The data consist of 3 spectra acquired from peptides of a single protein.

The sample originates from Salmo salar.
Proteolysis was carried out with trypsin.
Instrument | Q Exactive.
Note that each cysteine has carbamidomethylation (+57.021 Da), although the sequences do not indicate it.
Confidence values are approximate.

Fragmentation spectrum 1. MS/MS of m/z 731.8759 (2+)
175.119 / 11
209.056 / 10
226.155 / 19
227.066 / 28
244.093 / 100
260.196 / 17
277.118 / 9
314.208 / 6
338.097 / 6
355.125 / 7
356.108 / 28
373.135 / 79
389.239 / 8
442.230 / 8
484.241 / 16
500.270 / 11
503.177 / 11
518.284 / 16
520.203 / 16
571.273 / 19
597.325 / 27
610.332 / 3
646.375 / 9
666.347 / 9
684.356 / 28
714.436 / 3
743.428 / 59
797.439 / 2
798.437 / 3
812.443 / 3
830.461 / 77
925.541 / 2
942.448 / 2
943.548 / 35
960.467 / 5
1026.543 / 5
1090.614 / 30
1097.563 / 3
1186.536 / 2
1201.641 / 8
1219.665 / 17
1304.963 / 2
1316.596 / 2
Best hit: DQEFISPKEEIK (high, 99%)
Annotated peaks: 226.155 internal PK, 227.066 b2-NH3, 244.093 b2, 260.196 y2, 277.118 internal EF, 355.125 b3-H2O, 356.108 b3-NH3, 373.135 b3, 389.239 y3, 442.230 internal SPKE, 484.241 internal PKEE, 500.270 y4-H2O, 503.177 b4-NH3, 518.284 y4, 520.203 b4, 597.325 internal PKEEI, 610.332 y10(2+), 646.375 y5, 743.428 y6, 812.443 y7-H2O, 830.461 y7, 925.541 y8-H2O, 943.548 y8, 1090.614 y9, 1186.536 b10-NH3, 1201.641 y10-H2O, 1219.665 y10

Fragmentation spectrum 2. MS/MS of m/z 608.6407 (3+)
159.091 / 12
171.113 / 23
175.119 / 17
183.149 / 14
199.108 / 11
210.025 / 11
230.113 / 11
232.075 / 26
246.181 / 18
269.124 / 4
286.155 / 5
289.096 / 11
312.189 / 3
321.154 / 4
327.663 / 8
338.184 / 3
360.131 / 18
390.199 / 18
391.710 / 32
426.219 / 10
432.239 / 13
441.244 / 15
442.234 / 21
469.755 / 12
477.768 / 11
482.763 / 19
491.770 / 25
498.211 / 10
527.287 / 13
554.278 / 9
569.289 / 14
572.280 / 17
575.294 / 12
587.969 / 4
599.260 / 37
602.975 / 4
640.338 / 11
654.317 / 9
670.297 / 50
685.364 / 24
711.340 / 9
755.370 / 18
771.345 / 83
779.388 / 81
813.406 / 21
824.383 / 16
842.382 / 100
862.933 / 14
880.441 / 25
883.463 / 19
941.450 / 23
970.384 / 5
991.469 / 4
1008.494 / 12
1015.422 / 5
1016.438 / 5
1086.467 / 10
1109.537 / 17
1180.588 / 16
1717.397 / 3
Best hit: TPLGRDDKVATATCYR (high, 99%)
Annotated peaks: 171.113 a2, 175.119 y1, 199.108 b2, 312.189 b3, 321.154 y2-NH3, 338.184 y2, 442.234 b8(2+), 482.763 b9-H2O(2+), 491.770 b9(2+), 498.211 y3, 527.287 b10(2+), 599.260 y4, 640.338 b6, 654.317 internal PLGRDD, 670.297 y5, 755.370 b7, 771.345 y6, 813.406 y14(2+), 842.382 y7, 883.463 b8, 941.450 y8

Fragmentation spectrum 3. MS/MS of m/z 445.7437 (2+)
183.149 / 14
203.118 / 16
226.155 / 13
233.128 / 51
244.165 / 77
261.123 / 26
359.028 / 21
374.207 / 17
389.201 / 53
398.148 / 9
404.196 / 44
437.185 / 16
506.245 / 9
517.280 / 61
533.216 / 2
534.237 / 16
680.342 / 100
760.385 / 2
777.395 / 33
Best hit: LPYLCPK (high, 99%)
Annotated peaks: 183.149 a2, 226.155 y2-H2O, 233.128 internal PY-CO, 244.165 y2, 261.123 internal PY, 374.207 b3, 389.201 y6(2+), 404.196 y3, 437.185 internal YLC, 517.280 y4, 534.237 internal PYLC, 680.342 y5, 777.395 y6

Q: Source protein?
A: LOW QUALITY PROTEIN: complement factor I (cfi, A0ABM3EF61).

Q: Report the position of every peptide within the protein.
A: LPYLCPK (140-146), TPLGRDDKVATATCYR (291-306), DQEFISPKEEIK (398-409).

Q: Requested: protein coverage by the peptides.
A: Residue count: 35 covered of 687 total (5%).